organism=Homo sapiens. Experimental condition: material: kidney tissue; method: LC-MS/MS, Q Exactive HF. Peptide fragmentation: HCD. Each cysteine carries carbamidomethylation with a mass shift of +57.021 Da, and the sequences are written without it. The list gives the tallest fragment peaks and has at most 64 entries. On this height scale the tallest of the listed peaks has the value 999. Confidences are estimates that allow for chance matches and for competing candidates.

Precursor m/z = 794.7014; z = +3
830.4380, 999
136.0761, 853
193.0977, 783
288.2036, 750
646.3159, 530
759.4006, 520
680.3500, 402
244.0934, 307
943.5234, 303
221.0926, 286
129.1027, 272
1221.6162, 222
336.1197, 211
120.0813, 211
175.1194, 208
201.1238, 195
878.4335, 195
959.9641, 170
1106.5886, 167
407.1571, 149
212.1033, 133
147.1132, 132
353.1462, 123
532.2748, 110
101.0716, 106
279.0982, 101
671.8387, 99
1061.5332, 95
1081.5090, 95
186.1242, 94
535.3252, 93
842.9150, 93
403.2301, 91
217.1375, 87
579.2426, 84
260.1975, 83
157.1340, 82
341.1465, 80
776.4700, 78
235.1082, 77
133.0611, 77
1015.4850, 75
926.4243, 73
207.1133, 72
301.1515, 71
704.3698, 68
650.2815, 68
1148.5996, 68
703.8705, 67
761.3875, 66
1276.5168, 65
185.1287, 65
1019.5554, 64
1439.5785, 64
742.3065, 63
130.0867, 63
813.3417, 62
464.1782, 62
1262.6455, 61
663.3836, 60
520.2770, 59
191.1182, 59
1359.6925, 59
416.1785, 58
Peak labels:
m/z 175.1194: y1 +R
m/z 288.2036: y2 +L
m/z 403.2301: y3 +D
m/z 532.2748: y4 +E
m/z 646.3159: y5 +N
m/z 759.4006: y6 +L
m/z 830.4380: y7 +A
m/z 943.5234: y8 +I
m/z 1106.5886: y9 +Y
m/z 1221.6162: y10 +D
m/z 703.8705: y12 2+ +GK
m/z 761.3875: y13 2+ +D
m/z 842.9150: y14 2+ +Y
m/z 878.4335: y15 2+ +A
m/z 959.9641: y16 2+ +Y
m/z 1081.5090: y18 2+ +DQ
m/z 221.0926: b2 +GY
m/z 336.1197: b3 +D
m/z 464.1782: b4 +Q
m/z 1276.5168: b11
m/z 1439.5785: b12 +Y
m/z 1015.4850: y17-NH3 2+
m/z 193.0977: a2
m/z 157.1340: int(IA-CO)
m/z 185.1287: int(IA)
m/z 186.1242: int(GK)
m/z 207.1133: int(YA-CO)
m/z 235.1082: int(YA)
m/z 244.0934: int(DQ)
m/z 279.0982: int(YD)
m/z 301.1515: int(DGK)
m/z 407.1571: int(YDQ)
m/z 416.1785: int(DGKD)
m/z 520.2770: int(KDYI)
m/z 101.0716: Q immonium
m/z 136.0761: Y immonium
m/z 704.3698: y12 2+ iso1
Putative peptide: GYDQYAYDGKDYIALNEDLR
Conf.: near certain
Other candidates: none
PTMs: none
Error: +0.5 ppm
Share of listed intensity explained: 74%
Neutral mass: 2381.082 Da